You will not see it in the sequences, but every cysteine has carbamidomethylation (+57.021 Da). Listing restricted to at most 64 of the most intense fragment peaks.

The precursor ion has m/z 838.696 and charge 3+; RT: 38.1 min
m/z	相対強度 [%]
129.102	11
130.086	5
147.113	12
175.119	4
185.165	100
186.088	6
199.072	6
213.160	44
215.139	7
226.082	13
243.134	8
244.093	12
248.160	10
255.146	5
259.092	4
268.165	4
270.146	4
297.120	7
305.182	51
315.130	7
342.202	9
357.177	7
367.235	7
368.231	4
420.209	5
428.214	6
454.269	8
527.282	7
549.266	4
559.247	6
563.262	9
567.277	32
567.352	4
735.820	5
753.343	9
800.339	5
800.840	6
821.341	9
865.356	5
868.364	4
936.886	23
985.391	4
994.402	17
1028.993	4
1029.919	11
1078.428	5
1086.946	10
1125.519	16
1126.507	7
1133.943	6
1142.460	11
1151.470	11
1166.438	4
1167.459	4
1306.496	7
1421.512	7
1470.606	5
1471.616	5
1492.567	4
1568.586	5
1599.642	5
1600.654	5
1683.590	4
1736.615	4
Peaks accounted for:
147.113: y1 +K
248.160: y2 +T
305.182: y3 +G
420.209: y4 +N[Deamidated]
567.277: y5 +F
753.343: y7 +AD
868.364: y8 +D
1125.519: y10 +TR
563.262: y10^2
735.820: y13^2 +ETD
800.339: y14^2 +E
936.886: y17^2 +GSE
994.402: y18^2 +D
1029.919: y19^2 +A
1086.946: y20^2 +N
1151.470: y21^2 +E
213.160: b2 +VI
342.202: b3 +E
527.282: b5 +NA
129.102: y1-18
130.086: y1-17
549.266: y5-18
985.391: y18-18^2
1078.428: y20-17^2
1142.460: y21-18^2
185.165: a2
186.088: int. NA
215.139: int. IE-28
226.082: int. EN-18
243.134: int. IE
244.093: int. EN
259.092: int. EE
297.120: int. ENA-18
315.130: int. ENA
357.177: int. IEN
428.214: int. IENA
800.840: y14^2 13C
Best candidate: VIENADGSEEETDTRDADFN[Deamidated]GTK (0.99)
Calculated monoisotopic mass: 2513.0678 Da
Bond coverage: 15 of 22
Source protein: Myosin-11 (MYH11, P35749)
Location: 1947-1969
Organism: Homo sapiens
Neutral mass: 2513.066 Da
Order not fixed by the main ion series: V1-I2, G7-E9, E11-D13, T14-R15, A17-D18

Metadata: Sample origin: Homo sapiens. Experimental condition: clinical group: histologically normal; time: adult; material: testis; extract: basic reversed-phase peptide fractionation; method: basic reversed-phase fractionation, LTQ Orbitrap Elite; fraction: 11. enzyme=trypsin. Fragmentation technique: HCD.